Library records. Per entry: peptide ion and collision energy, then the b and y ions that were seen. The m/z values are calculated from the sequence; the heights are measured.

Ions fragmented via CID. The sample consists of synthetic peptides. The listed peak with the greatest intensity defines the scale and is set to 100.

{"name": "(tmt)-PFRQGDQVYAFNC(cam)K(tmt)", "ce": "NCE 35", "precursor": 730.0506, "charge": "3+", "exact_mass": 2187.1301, "peaks": {"315.700": [4, "b3++"], "325.678": [2, "y3++"], "376.276": [21, "y1"], "379.729": [4, "b4++"], "399.212": [2, "y4++"], "434.731": [2, "y5++"], "465.753": [100, "b6++"], "474.291": [6, "b2"], "516.263": [4, "y6++"], "529.783": [34, "b7++"], "536.306": [30, "y2"], "565.797": [13, "y7++"], "579.317": [45, "b8++"], "630.393": [9, "b3"], "650.349": [40, "y3"], "660.849": [66, "b9++"], "687.340": [17, "y9++"], "696.367": [89, "b10++"], "715.850": [23, "y10++"], "769.901": [23, "b11++"], "779.880": [2, "y11++"], "797.418": [32, "y4"], "815.473": [6, "b5"], "826.923": [30, "b12++"], "857.930": [4, "y12++"], "868.455": [32, "y5"], "906.938": [11, "b13++"], "930.500": [9, "b6"], "931.464": [4, "y13++"], "1031.518": [21, "y6"], "1058.558": [6, "b7"], "1130.587": [2, "y7"], "1157.626": [9, "b8"], "1258.645": [26, "y8"], "1320.690": [2, "b9"], "1391.727": [4, "b10"]}}

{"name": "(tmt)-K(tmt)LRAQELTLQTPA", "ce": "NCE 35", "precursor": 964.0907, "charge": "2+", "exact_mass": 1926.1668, "peaks": {"587.428": [3, "b1"], "592.879": [7, "b6++"], "649.421": [6, "b7++"], "700.512": [13, "b2"], "756.487": [19, "b9++"], "820.517": [67, "b10++"], "871.040": [100, "b11++"], "919.567": [10, "b12++"], "927.650": [2, "b4"], "1055.709": [2, "b5"], "1184.752": [4, "b6"], "1227.669": [1, "y11"], "1297.836": [4, "b7"], "1340.753": [3, "y12"], "1398.883": [2, "b8"], "1511.967": [5, "b9"], "1640.026": [5, "b10"], "1741.074": [3, "b11"]}}

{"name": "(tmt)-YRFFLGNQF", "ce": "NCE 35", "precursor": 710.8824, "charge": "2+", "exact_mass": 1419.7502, "peaks": {"393.234": [1, "b1"], "408.188": [2, "y3"], "422.239": [1, "b4++"], "465.209": [3, "y4"], "478.781": [3, "b5++"], "507.292": [4, "b6++"], "514.769": [7, "y8++"], "549.335": [3, "b2"], "564.314": [11, "b7++"], "578.293": [3, "y5"], "628.343": [100, "b8++"], "696.403": [3, "b3"], "843.471": [2, "b4"], "956.556": [3, "b5"], "1013.577": [2, "b6"], "1028.531": [2, "y8"], "1127.620": [4, "b7"]}}

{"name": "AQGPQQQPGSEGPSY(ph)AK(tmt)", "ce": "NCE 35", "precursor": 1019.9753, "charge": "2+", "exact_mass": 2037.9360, "peaks": {"354.177": [1, "b4"], "376.276": [8, "y1"], "447.313": [6, "y2"], "482.236": [1, "b5"], "574.265": [1, "y8++"], "602.776": [2, "y9++"], "610.294": [8, "b6"], "651.302": [3, "y10++"], "690.343": [3, "y3"], "738.353": [22, "b7"], "777.375": [4, "y4"], "779.361": [1, "y12++"], "835.406": [4, "b8"], "843.390": [3, "y13++"], "874.427": [14, "y5"], "892.427": [19, "b9"], "920.427": [55, "y15++"], "931.449": [29, "y6"], "979.459": [45, "b10"], "984.457": [17, "y16++"], "1060.491": [2, "y7"], "1108.502": [10, "b11"], "1147.523": [7, "y8"], "1165.523": [3, "b12"], "1204.545": [10, "y9"], "1301.598": [100, "y10"], "1349.608": [1, "b14"], "1592.638": [2, "b15"], "1663.675": [4, "b16"]}}

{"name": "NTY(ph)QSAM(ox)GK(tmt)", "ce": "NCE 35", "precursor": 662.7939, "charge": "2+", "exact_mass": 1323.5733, "peaks": {"216.098": [17, "b2"], "369.704": [2, "y5++"], "376.276": [18, "y1"], "433.297": [100, "y2"], "459.128": [23, "b3"], "555.249": [35, "y7++"], "580.333": [64, "y3"], "587.186": [42, "b4"], "605.772": [33, "y8++"], "651.370": [37, "y4"], "674.218": [10, "b5"], "738.402": [78, "y5"], "745.255": [14, "b6"], "866.460": [49, "y6"], "892.291": [25, "b7"], "949.312": [4, "b8"], "1109.490": [12, "y7"]}}

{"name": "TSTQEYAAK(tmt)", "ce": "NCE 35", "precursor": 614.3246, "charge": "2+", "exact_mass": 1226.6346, "peaks": {"341.210": [2, "y4++"], "376.276": [100, "y1"], "405.732": [2, "y5++"], "418.193": [7, "b4"], "447.313": [89, "y2"], "469.761": [7, "y6++"], "518.350": [83, "y3"], "520.285": [29, "y7++"], "547.236": [36, "b5"], "681.413": [74, "y4"], "710.299": [27, "b6"], "781.336": [38, "b7"], "810.456": [34, "y5"], "852.373": [35, "b8"], "938.514": [3, "y6"], "1039.562": [5, "y7"]}}

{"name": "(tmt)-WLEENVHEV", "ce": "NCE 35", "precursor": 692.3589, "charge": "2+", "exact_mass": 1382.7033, "peaks": {"384.188": [12, "y3"], "416.250": [2, "b1"], "483.256": [1, "y4"], "529.334": [2, "b2"], "569.298": [70, "b7++"], "597.299": [2, "y5"], "633.819": [100, "b8++"], "658.376": [6, "b3"], "726.342": [2, "y6"], "787.419": [6, "b4"], "855.384": [1, "y7"], "901.462": [15, "b5"], "968.468": [1, "y8"], "1000.530": [59, "b6"], "1137.589": [3, "b7"]}}

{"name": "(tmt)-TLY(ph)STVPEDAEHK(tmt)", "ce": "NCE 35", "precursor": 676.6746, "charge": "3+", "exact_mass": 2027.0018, "peaks": {"257.171": [11, "y2++"], "321.692": [2, "y3++"], "331.218": [1, "b1"], "357.211": [13, "y4++"], "376.276": [20, "y1"], "414.724": [15, "y5++"], "444.302": [2, "b2"], "513.335": [25, "y2"], "527.772": [100, "y7++"], "577.306": [5, "y8++"], "627.830": [3, "y9++"], "642.377": [9, "y3"], "687.332": [3, "b3"], "713.414": [5, "y4"], "774.364": [1, "b4"], "792.861": [2, "y11++"], "826.874": [9, "b12++"], "828.441": [5, "y5"], "849.403": [2, "y12++"], "875.411": [5, "b5"], "957.484": [18, "y6"], "974.480": [22, "b6"], "1054.537": [21, "y7"], "1200.575": [2, "b8"], "1315.602": [2, "b9"], "1515.682": [2, "b11"]}}

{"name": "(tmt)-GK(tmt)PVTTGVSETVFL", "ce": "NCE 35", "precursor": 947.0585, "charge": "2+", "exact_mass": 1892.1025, "peaks": {"550.347": [7, "b7++"], "599.882": [18, "b8++"], "643.398": [11, "b9++"], "644.450": [10, "b2"], "695.361": [1, "y6"], "707.919": [20, "b10++"], "758.443": [100, "b11++"], "794.429": [14, "y7"], "803.966": [1, "y13++"], "807.977": [92, "b12++"], "840.571": [6, "b4"], "851.451": [1, "y8"], "881.511": [79, "b13++"], "1042.666": [4, "b6"], "1099.688": [2, "b7"], "1198.756": [7, "b8"], "1249.667": [1, "y12"], "1285.788": [1, "b9"], "1414.831": [2, "b10"], "1515.878": [1, "b11"], "1614.947": [1, "b12"]}}

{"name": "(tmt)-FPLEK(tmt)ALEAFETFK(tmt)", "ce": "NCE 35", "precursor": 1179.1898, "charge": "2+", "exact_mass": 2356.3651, "peaks": {"376.276": [11, "y1"], "377.239": [15, "b1"], "474.291": [1, "b2"], "523.344": [8, "y2"], "587.375": [4, "b3"], "607.337": [1, "y8++"], "624.392": [15, "y3"], "629.402": [2, "b7++"], "693.924": [5, "b8++"], "716.418": [8, "b4"], "729.442": [5, "b9++"], "753.434": [8, "y4"], "802.976": [4, "b10++"], "821.484": [11, "y10++"], "867.498": [51, "b11++"], "886.006": [3, "y11++"], "900.503": [17, "y5"], "918.021": [3, "b12++"], "942.548": [2, "y12++"], "971.540": [26, "y6"], "991.556": [100, "b13++"], "1073.676": [16, "b5"], "1100.583": [32, "y7"], "1144.713": [12, "b6"], "1213.667": [11, "y8"], "1257.797": [11, "b7"], "1284.704": [15, "y9"], "1386.840": [22, "b8"], "1457.877": [11, "b9"], "1604.945": [7, "b10"], "1641.962": [9, "y10"], "1733.988": [12, "b11"], "1771.004": [3, "y11"], "1835.036": [3, "b12"], "1981.141": [17, "y13"], "1982.104": [14, "b13"]}}

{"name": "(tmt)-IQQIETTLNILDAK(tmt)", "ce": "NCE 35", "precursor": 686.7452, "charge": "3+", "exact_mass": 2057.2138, "peaks": {"343.254": [10, "b1"], "376.276": [90, "y1"], "394.758": [2, "y5++"], "447.313": [57, "y2"], "451.779": [3, "y6++"], "471.313": [6, "b2"], "508.321": [2, "y7++"], "558.845": [3, "y8++"], "562.340": [97, "y3"], "599.371": [9, "b3"], "609.369": [4, "y9++"], "673.890": [3, "y10++"], "675.424": [100, "y4"], "712.456": [16, "b4"], "788.508": [11, "y5"], "794.461": [2, "y12++"], "841.498": [67, "b5"], "858.491": [3, "y13++"], "902.551": [17, "y6"], "942.546": [16, "b6"], "1015.635": [2, "y7"], "1043.593": [9, "b7"], "1156.677": [11, "b8"], "1217.730": [2, "y9"], "1270.720": [5, "b9"]}}